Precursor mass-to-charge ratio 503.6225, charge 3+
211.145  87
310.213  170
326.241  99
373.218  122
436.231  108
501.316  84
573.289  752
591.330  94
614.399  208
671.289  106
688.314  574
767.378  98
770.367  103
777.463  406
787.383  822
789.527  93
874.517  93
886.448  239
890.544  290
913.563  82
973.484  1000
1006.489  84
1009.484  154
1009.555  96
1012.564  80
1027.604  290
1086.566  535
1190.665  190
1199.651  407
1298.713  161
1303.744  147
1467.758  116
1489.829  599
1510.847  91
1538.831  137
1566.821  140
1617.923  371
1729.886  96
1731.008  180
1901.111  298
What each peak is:
- 436.231: y3 +FNR
- 573.289: y4 +H
- 688.314: y5 +D
- 787.383: y6 +V
- 886.448: y7 +V
- 973.484: y8 +S
- 1086.566: y9 +L
- 1199.651: y10 +L
- 1298.713: y11 +V
- 211.145: b2 +PL
- 310.213: b3 +V
- 671.289: y5-NH3
- 591.330: y10-H2O 2+
- 326.241: int. LVL
Best hit: PLVLLSVVDHFNR - 99%
PTMs: none
Formula: C70H113N19O18
Matched intensity: 53%
Bond coverage: 9 of 12
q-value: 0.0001
Organism: Mus musculus
Neutral mass: 1507.846 Da
Order not shown by the fragments: P1-L2, F11-R13

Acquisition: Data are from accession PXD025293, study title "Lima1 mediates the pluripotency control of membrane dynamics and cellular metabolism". Biological source: Mus musculus. Experimental condition: treatment: proximity-dependent biotinylation of Lima1 interactors; extract: anti-biotin antibody enrichment of biotinylated peptides. The digestion used trypsin. Instrument: timsTOF Pro. Multiply charged fragments may be listed at their singly charged m/z, since the data were charge-deconvoluted.